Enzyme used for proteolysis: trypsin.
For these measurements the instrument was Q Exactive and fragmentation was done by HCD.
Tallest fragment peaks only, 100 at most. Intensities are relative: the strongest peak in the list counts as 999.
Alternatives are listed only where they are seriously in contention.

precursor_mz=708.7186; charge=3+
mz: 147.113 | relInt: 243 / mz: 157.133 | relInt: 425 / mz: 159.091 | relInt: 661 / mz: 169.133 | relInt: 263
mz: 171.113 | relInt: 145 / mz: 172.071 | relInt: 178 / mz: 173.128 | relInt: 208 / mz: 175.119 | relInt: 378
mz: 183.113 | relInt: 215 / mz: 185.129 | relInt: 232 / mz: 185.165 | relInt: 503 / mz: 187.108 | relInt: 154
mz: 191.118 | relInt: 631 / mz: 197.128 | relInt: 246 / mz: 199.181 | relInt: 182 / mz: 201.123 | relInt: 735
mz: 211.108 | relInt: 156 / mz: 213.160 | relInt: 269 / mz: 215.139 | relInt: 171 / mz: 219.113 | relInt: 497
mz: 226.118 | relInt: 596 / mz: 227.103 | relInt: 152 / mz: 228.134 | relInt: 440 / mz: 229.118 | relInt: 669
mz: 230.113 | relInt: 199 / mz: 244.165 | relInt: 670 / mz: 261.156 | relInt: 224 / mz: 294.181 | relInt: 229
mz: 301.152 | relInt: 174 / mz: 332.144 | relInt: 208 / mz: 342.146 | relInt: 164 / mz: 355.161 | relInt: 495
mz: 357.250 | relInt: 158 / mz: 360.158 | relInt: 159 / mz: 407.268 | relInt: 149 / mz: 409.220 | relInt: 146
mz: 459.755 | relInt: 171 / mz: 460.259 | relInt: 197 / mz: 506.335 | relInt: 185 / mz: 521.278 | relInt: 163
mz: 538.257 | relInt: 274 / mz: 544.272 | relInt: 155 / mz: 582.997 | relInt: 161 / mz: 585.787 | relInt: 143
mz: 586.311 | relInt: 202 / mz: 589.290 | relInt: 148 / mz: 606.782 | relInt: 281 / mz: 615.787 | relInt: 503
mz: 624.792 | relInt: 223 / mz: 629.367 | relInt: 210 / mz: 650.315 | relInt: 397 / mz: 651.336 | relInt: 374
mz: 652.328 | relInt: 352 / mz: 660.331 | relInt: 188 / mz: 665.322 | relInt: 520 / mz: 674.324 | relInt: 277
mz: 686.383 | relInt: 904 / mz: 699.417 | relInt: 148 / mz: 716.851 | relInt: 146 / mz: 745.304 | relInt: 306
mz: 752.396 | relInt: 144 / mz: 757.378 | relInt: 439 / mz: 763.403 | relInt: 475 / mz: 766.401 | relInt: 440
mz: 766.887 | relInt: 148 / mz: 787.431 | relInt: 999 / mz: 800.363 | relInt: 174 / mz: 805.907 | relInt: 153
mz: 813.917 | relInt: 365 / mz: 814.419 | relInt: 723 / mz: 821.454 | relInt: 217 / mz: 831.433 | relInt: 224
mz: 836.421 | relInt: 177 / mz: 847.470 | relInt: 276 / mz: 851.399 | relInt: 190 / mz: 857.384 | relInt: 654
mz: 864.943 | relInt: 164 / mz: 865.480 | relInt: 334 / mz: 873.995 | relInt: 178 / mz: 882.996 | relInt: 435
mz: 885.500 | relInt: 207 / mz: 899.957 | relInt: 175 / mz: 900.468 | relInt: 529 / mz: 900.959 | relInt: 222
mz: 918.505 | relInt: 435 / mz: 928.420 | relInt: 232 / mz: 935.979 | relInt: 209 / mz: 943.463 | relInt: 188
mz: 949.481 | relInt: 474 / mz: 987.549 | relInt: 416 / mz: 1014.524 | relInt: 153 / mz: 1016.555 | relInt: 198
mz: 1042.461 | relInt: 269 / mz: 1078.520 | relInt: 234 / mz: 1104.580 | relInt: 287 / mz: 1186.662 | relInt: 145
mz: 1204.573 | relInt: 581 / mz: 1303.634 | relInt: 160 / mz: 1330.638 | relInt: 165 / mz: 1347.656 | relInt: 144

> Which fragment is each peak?
147.113 -> y1 +K, 244.165 -> y2 +P, 357.250 -> y3 +L, 629.367 -> y6 +SGQ, 686.383 -> y7 +G, 787.431 -> y8 +T, 987.549 -> y10 +SL, 882.996 -> y18^2+, 229.118 -> b2 +EV, 360.158 -> b3 +M, 865.480 -> b8, 521.278 -> y11-NH3^2+, 873.995 -> y18-H2O^2+, 211.108 -> b2-H2O, 342.146 -> b3-H2O, 847.470 -> b8-H2O, 201.123 -> a2, 294.181 -> PPV internal, 301.152 -> VNS internal, 407.268 -> PPVL internal, 506.335 -> PPVLV internal

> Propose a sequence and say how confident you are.
EVMPPVLVNSASLTGSGQLPK
Match confidence: near certain
Probably co-isolated: AIPNTHLVMHGSSSVPQEWLEM(+15.99)INK, charge 4, m/z 709.35; its peaks: 185.129 -> b2, 261.156 -> y2, 650.315 -> y5, 763.403 -> y6, 949.481 -> y7, 1078.520 -> y8, 1303.634 -> y10